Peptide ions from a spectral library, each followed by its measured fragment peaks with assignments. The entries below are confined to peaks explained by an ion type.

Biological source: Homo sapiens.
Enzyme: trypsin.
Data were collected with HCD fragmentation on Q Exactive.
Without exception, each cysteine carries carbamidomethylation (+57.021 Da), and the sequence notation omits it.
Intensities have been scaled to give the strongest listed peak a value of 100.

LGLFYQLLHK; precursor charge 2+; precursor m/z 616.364
#1 101.071|7 (imm(Q))
#2 110.072|62 (imm(H))
#3 120.081|100 (imm(F))
#4 129.102|13 (y1-H2O)
#5 130.086|13 (y1-NH3)
#6 136.075|25 (imm(Y))
#7 143.118|26 (a2)
#8 147.113|26 (y1)
#9 171.112|45 (b2)
#10 233.164|26 (int. LF-CO)
#11 242.151|7 (int. QL)
#12 251.150|20 (int. LH)
#13 261.159|10 (int. LF)
#14 266.160|44 (y2-H2O)
#15 283.144|20 (int. FY-CO)
#16 284.171|74 (y2)
#17 284.197|30 (b3)
#18 292.128|16 (int. YQ)
#19 311.139|6 (int. FY)
#20 318.180|13 (int. GLF)
#21 364.233|4 (int. LLH)
#22 397.255|24 (y3)
#23 405.213|12 (int. YQL)
#24 439.197|19 (int. FYQ)
#25 474.770|15 (y7++)
#26 510.340|13 (y4)
#27 552.279|14 (int. LFYQ)
#28 559.818|4 (y9++)
#29 621.373|16 (y5-NH3)
#30 638.394|19 (y5)
#31 801.460|72 (y6)
#32 948.526|53 (y7)
#33 1061.620|4 (y8)
#34 1118.634|22 (y9)
Certainty: almost certain

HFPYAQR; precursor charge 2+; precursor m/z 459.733
#1 110.072|100 (imm(H))
#2 112.087|1 (imm(R-NH3))
#3 120.081|14 (imm(F))
#4 136.076|6 (imm(Y))
#5 158.092|4 (y1-NH3)
#6 175.119|18 (y1)
#7 200.102|2 (int. AQ)
#8 233.128|8 (int. PY-CO)
#9 257.139|75 (a2)
#10 261.124|7 (int. PY)
#11 285.134|39 (b2)
#12 332.159|7 (int. PYA)
#13 357.189|4 (y3-NH3)
#14 374.211|4 (y3)
#15 537.275|5 (y4)
#16 634.330|89 (y5)
#17 764.370|2 (y6-NH3)
#18 781.399|19 (y6)
Certainty: almost certain

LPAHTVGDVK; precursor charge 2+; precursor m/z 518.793
#1 110.071|43 (imm(H))
#2 129.102|53 (y1-H2O)
#3 130.086|39 (y1-NH3)
#4 141.102|12 (int. PA-CO)
#5 147.113|70 (y1)
#6 169.097|9 (int. PA)
#7 183.149|25 (a2)
#8 201.124|4 (int. TV)
#9 209.104|13 (int. AH)
#10 211.144|17 (b2)
#11 228.171|10 (y2-H2O)
#12 239.114|9 (int. HT)
#13 246.181|100 (y2)
#14 264.171|3 (b3-H2O)
#15 272.124|3 (int. VGD)
#16 282.182|2 (b3)
#17 306.155|14 (int. PAH)
#18 310.152|4 (int. AHT)
#19 369.201|9 (y7-H2O++)
#20 373.172|3 (int. TVGD)
#21 378.205|23 (y7++)
#22 404.716|3 (y8-H2O++)
#23 407.203|8 (int. PAHT)
#24 413.723|9 (y8++)
#25 418.231|8 (y4)
#26 453.247|15 (y9-H2O++)
#27 462.250|43 (y9++)
#28 506.269|4 (int. PAHTV)
#29 618.343|35 (y6)
#30 737.393|3 (y7-H2O)
#31 755.402|24 (y7)
#32 773.391|7 (b8-H2O)
#33 791.402|29 (b8)
#34 826.442|26 (y8)
#35 923.493|16 (y9)
Certainty: almost certain

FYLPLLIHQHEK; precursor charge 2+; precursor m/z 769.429
#1 110.072|16 (imm(H))
#2 120.081|40 (imm(F))
#3 129.102|14 (y1-H2O)
#4 136.075|32 (imm(Y))
#5 147.112|5 (y1)
#6 183.150|22 (int. LP-CO)
#7 211.144|23 (int. LP)
#8 258.143|4 (y2-H2O)
#9 266.124|4 (int. HQ)
#10 283.144|100 (a2)
#11 311.139|60 (b2)
#12 324.228|19 (int. LPL)
#13 413.214|14 (y3)
#14 437.313|6 (int. LPLL)
#15 541.271|10 (y4)
#16 557.821|31 (y9++)
#17 574.371|6 (int. PLLIH)
#18 614.360|11 (y10++)
#19 678.335|24 (y5)
#20 791.411|14 (y6)
#21 904.496|16 (y7)
#22 1017.576|7 (y8)
#23 1114.639|61 (y9)
Certainty: almost certain

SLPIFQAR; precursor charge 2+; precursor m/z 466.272
#1 120.081|10 (imm(F))
#2 173.128|79 (a2)
#3 175.119|21 (y1)
#4 201.123|5 (b2)
#5 366.213|27 (y6++)
#6 374.214|7 (y3)
#7 521.282|100 (y4)
#8 634.364|40 (y5)
#9 731.417|51 (y6)
Certainty: almost certain